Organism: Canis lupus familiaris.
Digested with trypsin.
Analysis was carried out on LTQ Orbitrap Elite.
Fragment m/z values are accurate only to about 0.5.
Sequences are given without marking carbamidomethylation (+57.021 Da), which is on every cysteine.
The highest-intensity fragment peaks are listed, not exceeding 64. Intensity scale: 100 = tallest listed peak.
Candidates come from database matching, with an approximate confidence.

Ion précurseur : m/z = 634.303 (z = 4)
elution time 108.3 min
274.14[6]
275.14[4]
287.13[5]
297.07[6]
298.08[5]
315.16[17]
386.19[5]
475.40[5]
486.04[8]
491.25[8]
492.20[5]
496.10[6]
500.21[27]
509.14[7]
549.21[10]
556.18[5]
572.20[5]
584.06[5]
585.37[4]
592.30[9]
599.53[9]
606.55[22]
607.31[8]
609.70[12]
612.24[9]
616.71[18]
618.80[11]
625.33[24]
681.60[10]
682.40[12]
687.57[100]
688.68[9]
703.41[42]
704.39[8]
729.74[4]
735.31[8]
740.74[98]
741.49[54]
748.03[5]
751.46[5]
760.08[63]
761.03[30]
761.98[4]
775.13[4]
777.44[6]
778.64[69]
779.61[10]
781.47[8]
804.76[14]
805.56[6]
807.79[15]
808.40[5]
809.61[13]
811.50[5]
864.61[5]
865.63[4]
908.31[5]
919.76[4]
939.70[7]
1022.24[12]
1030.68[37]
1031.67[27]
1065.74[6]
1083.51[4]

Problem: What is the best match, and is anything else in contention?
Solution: NSLCPSGSNVISNLFKEDCHQK (very strong)

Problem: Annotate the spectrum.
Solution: 687.57 (y18+++ or y5) | 740.74 (y19+++) | 778.64 (y20+++) | 760.08 (y12++) | 703.41 (y11++) | 1030.68 (y18++) | 315.16 (b3) | 809.61 (y13++) | 297.07 (b3-H2O)

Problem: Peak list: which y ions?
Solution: y11, y12, y13, y18, y19 and y20.

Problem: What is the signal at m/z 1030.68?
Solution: It is y18++ at m/z 1030.68: the last 18 residues (PSGSNVISNLFKEDCHQK), charge 2+.